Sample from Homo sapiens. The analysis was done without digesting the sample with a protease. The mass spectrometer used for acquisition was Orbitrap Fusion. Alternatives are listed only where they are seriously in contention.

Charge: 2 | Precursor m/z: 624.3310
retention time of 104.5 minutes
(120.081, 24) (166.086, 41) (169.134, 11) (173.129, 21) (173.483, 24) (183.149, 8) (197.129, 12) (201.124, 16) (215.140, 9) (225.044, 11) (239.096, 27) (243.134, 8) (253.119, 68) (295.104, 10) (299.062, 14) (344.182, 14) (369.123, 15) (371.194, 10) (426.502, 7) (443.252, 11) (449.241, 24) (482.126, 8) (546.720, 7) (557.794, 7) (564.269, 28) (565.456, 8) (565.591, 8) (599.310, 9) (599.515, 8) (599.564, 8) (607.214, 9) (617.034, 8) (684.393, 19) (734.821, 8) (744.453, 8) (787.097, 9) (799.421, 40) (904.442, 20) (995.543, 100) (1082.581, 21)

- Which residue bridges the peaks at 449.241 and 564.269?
  Spacing 115.028 -> aspartate (D), residue mass 115.027.

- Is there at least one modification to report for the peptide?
  No modifications to list.

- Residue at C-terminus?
  Phenylalanine, F.

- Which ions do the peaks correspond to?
  166.086 y1+, 253.119 y2+, 449.241 y4+, 564.269 y5+, 201.124 b2+, 443.252 b4+, 684.393 b6+, 799.421 b7+, 995.543 b9+, 1082.581 b10+, 173.129 a2+, 169.134 internal PV-CO, 197.129 internal PV, 215.140 internal IE-CO, 243.134 internal IE, 371.194 internal IEQ, 120.081 immonium F

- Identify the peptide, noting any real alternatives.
  SIIEQLDPVSF, probability 0.99